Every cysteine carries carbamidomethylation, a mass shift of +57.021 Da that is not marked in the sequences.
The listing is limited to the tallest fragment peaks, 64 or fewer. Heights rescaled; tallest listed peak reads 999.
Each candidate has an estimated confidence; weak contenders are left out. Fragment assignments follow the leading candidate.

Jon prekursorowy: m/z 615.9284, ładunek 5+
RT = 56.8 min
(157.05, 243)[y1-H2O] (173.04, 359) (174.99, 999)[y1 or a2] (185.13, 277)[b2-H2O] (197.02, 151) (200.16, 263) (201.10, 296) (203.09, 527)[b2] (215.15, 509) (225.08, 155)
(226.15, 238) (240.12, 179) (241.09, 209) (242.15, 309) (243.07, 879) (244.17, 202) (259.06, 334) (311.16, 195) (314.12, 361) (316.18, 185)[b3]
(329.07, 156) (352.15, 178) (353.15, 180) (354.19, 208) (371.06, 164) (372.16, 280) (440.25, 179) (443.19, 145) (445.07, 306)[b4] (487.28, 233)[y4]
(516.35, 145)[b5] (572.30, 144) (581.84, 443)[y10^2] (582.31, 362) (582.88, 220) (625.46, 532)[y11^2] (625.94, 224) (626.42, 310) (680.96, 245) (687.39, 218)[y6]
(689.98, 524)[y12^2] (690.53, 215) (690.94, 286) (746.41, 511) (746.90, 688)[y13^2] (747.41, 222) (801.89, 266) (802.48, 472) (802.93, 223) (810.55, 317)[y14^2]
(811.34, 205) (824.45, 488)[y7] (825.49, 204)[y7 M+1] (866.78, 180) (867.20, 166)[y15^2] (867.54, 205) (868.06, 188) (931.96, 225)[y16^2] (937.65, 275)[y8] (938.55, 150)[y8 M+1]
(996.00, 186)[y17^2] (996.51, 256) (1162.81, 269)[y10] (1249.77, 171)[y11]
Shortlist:
  AMLEAQQEALEELQLESPKLHAEAIKR (very high)
Monoisotopic mass: 3074.6070 Da
Precursor mass error: -0.5 ppm
Bond coverage: 16 of 26
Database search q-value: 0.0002
From protein: Large ribosomal subunit protein mL40 (MRPL40, Q9NQ50)
Protein positions: 138-164
Protein's organism: Homo sapiens
Stretches of unproven order: A1-M2, Q6-L10, P18-K19, A22-E23, A24-R27

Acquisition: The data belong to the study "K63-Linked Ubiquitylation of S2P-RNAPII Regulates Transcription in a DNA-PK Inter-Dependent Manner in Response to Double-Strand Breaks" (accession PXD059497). Organism of origin: Homo sapiens. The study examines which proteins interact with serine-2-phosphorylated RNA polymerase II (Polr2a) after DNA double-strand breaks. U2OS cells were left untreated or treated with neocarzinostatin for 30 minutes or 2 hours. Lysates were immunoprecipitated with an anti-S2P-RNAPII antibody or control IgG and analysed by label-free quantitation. Protease: trypsin. Spectra were acquired by HCD fragmentation; the instrument was Orbitrap Fusion Lumos. Fragment tolerance: 0.5 m/z.